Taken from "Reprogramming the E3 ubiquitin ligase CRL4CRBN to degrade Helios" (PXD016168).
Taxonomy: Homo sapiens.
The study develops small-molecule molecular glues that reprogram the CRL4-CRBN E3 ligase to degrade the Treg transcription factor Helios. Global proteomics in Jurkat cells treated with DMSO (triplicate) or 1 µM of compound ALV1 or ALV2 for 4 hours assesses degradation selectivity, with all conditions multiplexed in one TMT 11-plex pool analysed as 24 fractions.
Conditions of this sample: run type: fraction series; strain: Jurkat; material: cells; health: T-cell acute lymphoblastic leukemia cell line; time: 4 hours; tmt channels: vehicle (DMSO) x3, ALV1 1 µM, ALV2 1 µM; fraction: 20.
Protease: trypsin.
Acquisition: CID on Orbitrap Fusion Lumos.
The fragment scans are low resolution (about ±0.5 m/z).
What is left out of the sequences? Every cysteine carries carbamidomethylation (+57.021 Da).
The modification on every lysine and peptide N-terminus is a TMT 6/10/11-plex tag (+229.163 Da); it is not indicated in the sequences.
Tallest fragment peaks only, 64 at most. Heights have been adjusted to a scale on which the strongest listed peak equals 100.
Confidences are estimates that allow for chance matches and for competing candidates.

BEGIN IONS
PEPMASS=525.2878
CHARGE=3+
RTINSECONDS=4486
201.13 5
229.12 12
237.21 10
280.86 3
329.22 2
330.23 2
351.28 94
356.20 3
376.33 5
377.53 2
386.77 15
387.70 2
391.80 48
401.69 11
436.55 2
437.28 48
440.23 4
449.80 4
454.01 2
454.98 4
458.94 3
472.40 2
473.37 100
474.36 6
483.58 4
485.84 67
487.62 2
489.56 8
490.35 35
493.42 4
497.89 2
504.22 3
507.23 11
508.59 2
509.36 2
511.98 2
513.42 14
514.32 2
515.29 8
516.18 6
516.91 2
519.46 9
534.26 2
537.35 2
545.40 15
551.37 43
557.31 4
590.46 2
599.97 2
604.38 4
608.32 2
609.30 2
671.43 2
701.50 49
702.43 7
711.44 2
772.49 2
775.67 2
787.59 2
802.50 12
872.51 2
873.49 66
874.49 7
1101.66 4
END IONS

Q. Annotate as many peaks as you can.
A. y1 +K (376.33) | y2 +P (473.37) | y2^2+ (237.21) | y3 +M (604.38) | y4 +P (701.50) | y4^2+ (351.28) | y5 +A (772.49) | y5^2+ (386.77) | y7^2+ +PC (515.29) | b3 +SEV (545.40) | b5 +PC (802.50) | b5^2+ (401.69) | b6 +A (873.49) | b6^2+ (437.28) | b7^2+ +P (485.84) | b8 +M (1101.66) | b8^2+ (551.37) | precursor-H2O^3+ (519.46) | y2 13C (474.36) | y4 13C (702.43) | b6 13C (874.49)

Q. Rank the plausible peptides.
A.
* SEVPCAPMPK | 0.99

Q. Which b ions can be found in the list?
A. b3, b5, b6, b7 and b8.

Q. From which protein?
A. Ribonucleases P/MRP protein subunit POP1 (POP1, Q99575), residues 741 to 750.

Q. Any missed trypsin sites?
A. No, none.